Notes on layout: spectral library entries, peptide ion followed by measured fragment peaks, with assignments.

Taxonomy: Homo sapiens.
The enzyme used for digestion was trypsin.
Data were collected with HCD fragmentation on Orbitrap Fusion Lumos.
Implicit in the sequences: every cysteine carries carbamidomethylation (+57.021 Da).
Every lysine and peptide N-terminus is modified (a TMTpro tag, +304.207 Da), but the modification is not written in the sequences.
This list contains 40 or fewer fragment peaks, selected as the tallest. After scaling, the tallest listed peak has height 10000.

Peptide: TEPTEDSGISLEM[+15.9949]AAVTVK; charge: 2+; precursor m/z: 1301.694
(149.4977,1279)
(149.5073,1798)
(149.5125,1964)
(149.5173,2766)
(149.5226,3843)
(149.5275,2788)
(149.5326,7432)
(149.5382,10000)
(149.5438,5552)
(149.5486,3054)
(149.5537,3965)
(149.5589,2267)
(149.5638,2216)
(149.5690,1454)
(149.5787,1255)
(149.5884,1157)
(178.4007,1283)
(178.4057,6143)
(230.1699,1597)
(305.2141,1099) "whole tag"
(406.2622,2493) "b1"
(451.3202,8101) "y1"
(535.3050,6528) "b2"
(550.3889,3525) "y2"
(651.4365,8496) "y3"
(733.4056,1351) "b4"
(750.5047,2998) "y4"
(821.5425,2595) "y5"
(862.4481,1755) "b5"
(892.5797,1389) "y6"
(975.6157,1605) "y7-CH4SO"
(977.4752,4927) "b6"
(1064.5071,1526) "b7"
(1104.6582,1182) "y8-CH4SO"
(1121.5273,2725) "b8"
(1234.6134,4976) "b9"
(1269.6948,8472) "prec-CH4SO^2"
(1304.7756,2006) "y10-CH4SO"
(1321.6442,1750) "b10"
(1563.7717,1543) "b12"
Estimated confidence: 99%

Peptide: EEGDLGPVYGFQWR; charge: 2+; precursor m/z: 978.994
(136.0754,207) "imm. Y"
(175.1184,706) "y1"
(178.4019,228)
(178.4078,10000)
(230.1695,484)
(233.1798,216)
(344.1710,217) "y2-NH3"
(361.1977,292) "y2"
(406.2615,369) "a1"
(434.2567,1275) "b1"
(563.2991,609) "b2"
(693.3461,547) "y5"
(735.3479,2288) "b4"
(839.3825,260) "y6-NH3"
(848.4319,824) "b5"
(856.4096,536) "y6"
(905.4534,1400) "b6"
(947.0117,337)
(947.5128,670)
(969.9869,579) "prec-H2O^2"
(1052.5303,882) "y8"
(1073.5796,373) "a8"
(1101.5735,774) "b8"
(1109.5509,1350) "y9"
(1222.6366,5303) "y10"
(1264.6378,285) "b9"
(1321.6597,309) "b10"
(1337.6661,322) "y11"
(1394.6857,1216) "y12"
(1523.7272,856) "y13"
(1727.8157,220)
(1778.8184,238)
(1783.8330,278)
(1794.8418,308)
(1795.8405,1131)
(1796.8406,1689)
(1799.8531,825)
(1800.8553,1007)
(1801.8569,1583)
(1820.5178,288)
Estimated confidence: 99%